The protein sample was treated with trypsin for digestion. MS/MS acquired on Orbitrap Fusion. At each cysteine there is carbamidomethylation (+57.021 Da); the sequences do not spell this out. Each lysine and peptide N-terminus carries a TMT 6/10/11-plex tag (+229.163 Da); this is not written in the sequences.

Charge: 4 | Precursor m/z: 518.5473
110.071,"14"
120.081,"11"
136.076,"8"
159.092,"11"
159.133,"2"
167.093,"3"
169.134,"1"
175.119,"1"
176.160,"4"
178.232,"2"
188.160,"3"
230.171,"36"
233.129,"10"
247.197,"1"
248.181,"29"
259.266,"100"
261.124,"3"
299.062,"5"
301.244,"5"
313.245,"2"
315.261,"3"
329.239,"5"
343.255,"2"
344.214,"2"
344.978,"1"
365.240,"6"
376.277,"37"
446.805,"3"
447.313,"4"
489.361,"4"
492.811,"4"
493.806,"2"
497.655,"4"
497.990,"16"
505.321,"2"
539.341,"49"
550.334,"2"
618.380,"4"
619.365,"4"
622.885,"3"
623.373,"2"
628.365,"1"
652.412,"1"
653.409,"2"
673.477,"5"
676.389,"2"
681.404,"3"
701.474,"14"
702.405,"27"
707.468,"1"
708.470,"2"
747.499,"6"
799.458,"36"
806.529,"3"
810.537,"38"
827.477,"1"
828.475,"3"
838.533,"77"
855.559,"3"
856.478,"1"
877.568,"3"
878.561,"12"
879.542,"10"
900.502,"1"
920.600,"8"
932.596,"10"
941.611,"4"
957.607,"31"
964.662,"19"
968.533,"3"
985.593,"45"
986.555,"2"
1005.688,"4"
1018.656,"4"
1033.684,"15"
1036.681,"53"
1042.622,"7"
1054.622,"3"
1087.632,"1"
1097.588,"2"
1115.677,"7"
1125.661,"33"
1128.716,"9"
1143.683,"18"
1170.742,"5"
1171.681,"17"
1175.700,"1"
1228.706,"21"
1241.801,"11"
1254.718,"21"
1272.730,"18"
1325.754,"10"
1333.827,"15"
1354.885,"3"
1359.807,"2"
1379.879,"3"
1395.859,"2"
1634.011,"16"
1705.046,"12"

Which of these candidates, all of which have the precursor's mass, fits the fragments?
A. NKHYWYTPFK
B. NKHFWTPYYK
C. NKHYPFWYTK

B - NKHFWTPYYK. Matched b and y ions: 4 for A, 11 for B and 5 for C.

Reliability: 99%
Fragment matches:
110.071 → H immonium
120.081 → F immonium
136.076 → Y immonium
159.092 → W immonium
230.171 → intact tag
344.214 → b1+
376.277 → y1+
539.341 → y2+
673.477 → a2+
676.389 → b7-H2O++
701.474 → b2+
702.405 → y3+
799.458 → y4+
810.537 → a3+
828.475 → int(KHFW)
838.533 → b3+
900.502 → y5+
957.607 → a4+
985.593 → b4+
1143.683 → a5+
1171.681 → b5+
1254.718 → b6-H2O+
1272.730 → b6+